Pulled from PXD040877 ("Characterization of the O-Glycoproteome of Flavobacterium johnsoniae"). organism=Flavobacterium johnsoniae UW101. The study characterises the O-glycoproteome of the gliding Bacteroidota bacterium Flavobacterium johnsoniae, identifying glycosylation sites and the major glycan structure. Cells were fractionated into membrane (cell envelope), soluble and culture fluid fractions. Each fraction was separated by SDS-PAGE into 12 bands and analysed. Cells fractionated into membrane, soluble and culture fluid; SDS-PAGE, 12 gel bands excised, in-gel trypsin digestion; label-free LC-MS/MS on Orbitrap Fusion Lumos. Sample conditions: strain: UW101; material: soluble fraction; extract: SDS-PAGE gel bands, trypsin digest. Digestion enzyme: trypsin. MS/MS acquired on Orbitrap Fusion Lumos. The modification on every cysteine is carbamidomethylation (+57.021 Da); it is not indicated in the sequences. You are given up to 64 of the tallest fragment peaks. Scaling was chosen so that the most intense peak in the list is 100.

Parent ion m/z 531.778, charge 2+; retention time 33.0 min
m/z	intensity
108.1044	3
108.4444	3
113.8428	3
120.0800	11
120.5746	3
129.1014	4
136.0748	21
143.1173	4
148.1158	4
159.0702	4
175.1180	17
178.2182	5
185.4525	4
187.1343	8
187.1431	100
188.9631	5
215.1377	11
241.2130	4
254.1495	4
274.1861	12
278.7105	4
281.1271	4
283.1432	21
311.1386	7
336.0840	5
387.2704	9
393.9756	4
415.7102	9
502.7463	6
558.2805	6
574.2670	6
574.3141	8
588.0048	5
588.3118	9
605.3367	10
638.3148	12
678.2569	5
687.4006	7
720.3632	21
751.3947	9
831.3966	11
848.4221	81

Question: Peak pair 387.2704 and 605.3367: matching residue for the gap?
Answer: Gap 218.0663: tryptophan (W) with dioxidation, residue mass 218.0691.

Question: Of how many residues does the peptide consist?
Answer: Residues: 8.

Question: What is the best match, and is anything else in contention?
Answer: TIQDW[Dioxidation]IVR, probability 90%

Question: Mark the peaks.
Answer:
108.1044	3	?
108.4444	3	?
113.8428	3	?
120.0800	11	?
120.5746	3	?
129.1014	4	?
136.0748	21	?
143.1173	4	?
148.1158	4	?
159.0702	4	?
175.1180	17	y(1)
178.2182	5	?
185.4525	4	?
187.1343	8	?
187.1431	100	a(2)
188.9631	5	?
215.1377	11	b(2)
241.2130	4	?
254.1495	4	?
274.1861	12	y(2)
278.7105	4	?
281.1271	4	?
283.1432	21	?
311.1386	7	?
336.0840	5	?
387.2704	9	y(3)
393.9756	4	?
415.7102	9	y(6)-H2O²⁺
502.7463	6	?
558.2805	6	?
574.2670	6	?
574.3141	8	?
588.0048	5	?
588.3118	9	y(4)-NH3
605.3367	10	y(4)
638.3148	12	?
678.2569	5	?
687.4006	7	?
720.3632	21	y(5)
751.3947	9	?
831.3966	11	y(6)-NH3
848.4221	81	y(6)

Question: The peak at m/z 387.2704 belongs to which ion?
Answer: m/z 387.2704 is identified as y(3), representing the last 3 residues (IVR), charge 1+.

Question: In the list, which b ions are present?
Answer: b2.